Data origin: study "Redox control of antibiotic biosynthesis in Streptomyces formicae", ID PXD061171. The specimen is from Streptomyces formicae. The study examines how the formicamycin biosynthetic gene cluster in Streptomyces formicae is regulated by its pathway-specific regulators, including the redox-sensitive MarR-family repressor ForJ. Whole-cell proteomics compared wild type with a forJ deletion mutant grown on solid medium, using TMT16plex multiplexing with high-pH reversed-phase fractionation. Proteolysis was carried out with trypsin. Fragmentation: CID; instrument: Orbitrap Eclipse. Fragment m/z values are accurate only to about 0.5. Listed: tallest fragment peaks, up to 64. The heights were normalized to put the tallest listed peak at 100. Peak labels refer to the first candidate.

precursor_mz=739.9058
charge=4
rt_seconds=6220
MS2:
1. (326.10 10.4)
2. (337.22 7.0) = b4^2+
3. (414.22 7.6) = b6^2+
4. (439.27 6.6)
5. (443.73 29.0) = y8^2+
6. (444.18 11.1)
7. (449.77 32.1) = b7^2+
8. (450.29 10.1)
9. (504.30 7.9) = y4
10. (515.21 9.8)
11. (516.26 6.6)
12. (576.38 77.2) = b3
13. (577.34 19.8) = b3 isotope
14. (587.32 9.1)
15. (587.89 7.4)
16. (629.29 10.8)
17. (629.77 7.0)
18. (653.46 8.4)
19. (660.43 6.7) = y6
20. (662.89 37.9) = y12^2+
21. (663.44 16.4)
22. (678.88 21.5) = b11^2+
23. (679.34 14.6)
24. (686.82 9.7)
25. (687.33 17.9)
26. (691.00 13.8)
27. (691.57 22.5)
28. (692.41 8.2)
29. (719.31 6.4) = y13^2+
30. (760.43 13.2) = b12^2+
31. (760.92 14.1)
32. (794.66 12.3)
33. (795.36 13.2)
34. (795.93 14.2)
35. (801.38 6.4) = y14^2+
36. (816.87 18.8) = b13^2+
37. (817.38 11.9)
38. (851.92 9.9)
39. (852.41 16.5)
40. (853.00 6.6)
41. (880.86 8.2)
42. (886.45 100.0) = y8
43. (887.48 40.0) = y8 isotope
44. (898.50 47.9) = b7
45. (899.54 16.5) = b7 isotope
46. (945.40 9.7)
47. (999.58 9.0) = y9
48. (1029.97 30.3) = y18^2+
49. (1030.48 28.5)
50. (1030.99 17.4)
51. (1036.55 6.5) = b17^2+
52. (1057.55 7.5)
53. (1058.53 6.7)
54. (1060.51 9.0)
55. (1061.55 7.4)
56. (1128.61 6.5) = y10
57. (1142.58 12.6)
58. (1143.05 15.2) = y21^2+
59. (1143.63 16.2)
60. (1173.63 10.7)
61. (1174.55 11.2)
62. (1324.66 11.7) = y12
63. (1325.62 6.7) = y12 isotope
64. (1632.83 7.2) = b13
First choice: (tmtpro)-GTLPPGAPDFVYLPVEIPEGVSELR
Confidence: 0.90
Formula: C131[13C]7H215N29[15N]2O40
Mass error: +0.8 ppm
Share of listed intensity explained: 57%